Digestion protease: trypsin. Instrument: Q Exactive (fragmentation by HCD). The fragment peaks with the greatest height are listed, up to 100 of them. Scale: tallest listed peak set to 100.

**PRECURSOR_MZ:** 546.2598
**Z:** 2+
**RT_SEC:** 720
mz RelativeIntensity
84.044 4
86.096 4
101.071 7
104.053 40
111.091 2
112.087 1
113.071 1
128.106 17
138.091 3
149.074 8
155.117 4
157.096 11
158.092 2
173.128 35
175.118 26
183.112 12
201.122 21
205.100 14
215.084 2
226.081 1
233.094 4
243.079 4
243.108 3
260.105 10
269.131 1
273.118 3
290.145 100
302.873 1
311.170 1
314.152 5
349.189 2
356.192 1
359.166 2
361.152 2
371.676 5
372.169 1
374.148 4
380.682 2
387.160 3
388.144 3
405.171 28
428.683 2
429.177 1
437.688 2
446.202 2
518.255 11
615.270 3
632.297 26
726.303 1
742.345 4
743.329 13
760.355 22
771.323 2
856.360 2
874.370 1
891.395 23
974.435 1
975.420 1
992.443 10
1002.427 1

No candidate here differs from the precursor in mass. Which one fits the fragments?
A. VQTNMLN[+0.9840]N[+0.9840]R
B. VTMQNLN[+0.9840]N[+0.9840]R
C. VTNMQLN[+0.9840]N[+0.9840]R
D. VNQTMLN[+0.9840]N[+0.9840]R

Option B: VTMQNLN[+0.9840]N[+0.9840]R. Number of matched b and y ions: 5 for A, 11 for B, 8 for C and 5 for D.

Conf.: high, 99%
Assigned peaks: 84.044 = immonium Q-NH3; 86.096 = immonium L/I; 101.071 = immonium Q; 104.053 = immonium M; 112.087 = immonium R-NH3; 158.092 = y1-NH3; 173.128 = a2; 175.118 = y1; 183.112 = b2-H2O; 201.122 = b2; 205.100 = internal TM-CO; 215.084 = internal TM-H2O; 233.094 = internal TM; 243.108 = internal QN; 260.105 = internal MQ; 273.118 = y2-NH3; 290.145 = y2; 314.152 = b3-H2O; 356.192 = internal QNL; 361.152 = internal TMQ; 372.169 = y6-NH3²⁺; 374.148 = internal MQN; 380.682 = y6²⁺; 387.160 = y3-H2O; 388.144 = y3-NH3; 405.171 = y3; 437.688 = y7-NH3²⁺; 446.202 = y7²⁺; 518.255 = y4; 615.270 = y5-NH3; 632.297 = y5; 743.329 = y6-NH3; 760.355 = y6; 874.370 = y7-NH3; 891.395 = y7; 974.435 = y8-H2O; 975.420 = y8-NH3; 992.443 = y8